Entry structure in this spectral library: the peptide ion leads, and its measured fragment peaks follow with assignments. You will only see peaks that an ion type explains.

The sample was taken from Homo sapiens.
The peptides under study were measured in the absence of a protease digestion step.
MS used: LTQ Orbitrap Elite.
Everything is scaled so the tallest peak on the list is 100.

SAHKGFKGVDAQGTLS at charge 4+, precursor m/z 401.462
201.12 2 y2-H2O
219.13 3 y2
343.18 6 b10^3
359.19 14 y4-H2O
366.86 9 b11^3
409.55 6 b12^3
428.55 2 b13^3
456.76 3 b9^2
462.24 34 b14^3
487.25 3 y5-H2O
499.93 100 b15^3
505.26 2 y5
505.94 2 y15^3
514.27 5 b10^2
549.79 10 b11^2
613.82 2 b12^2
614.32 2 b12^2 M+1
642.33 2 b13^2
683.85 18 b14-H2O^2
692.85 29 b14^2
Confidence in the match: 0.98